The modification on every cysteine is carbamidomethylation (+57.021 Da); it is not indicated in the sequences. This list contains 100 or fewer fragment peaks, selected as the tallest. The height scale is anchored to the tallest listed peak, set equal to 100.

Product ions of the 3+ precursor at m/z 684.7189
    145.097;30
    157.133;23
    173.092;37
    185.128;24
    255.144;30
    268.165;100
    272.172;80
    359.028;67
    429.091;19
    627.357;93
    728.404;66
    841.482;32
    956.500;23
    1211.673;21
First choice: ATLALLDRLEDLTGAQVPR
Match confidence: fairly confident
PTMs: none; Monoisotopic mass: 2051.1375 Da; Precursor mass error: -1.3 ppm; Share of listed intensity explained: 83%; Backbone bonds with an ion: 5 of 18; Order not fixed by the main ion series: A1-T2, L3-D11, G14-V17, P18-R19
Peak annotations: {"y2": 272.172, "y6": 627.357, "y7": 728.404, "y8": 841.482, "b2": 173.092, "b11": 1211.673, "y2-NH3": 255.144, "b3-H2O": 268.165, "a2": 145.097, "internal-LA-CO": 157.133, "internal-LA": 185.128}

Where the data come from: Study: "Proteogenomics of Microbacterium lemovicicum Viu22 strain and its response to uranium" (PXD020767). The sample analysed here came from Microbacterium sp. LEw-1055. Cleavage enzyme: trypsin. The mass spectrometer used for acquisition was Q Exactive HF.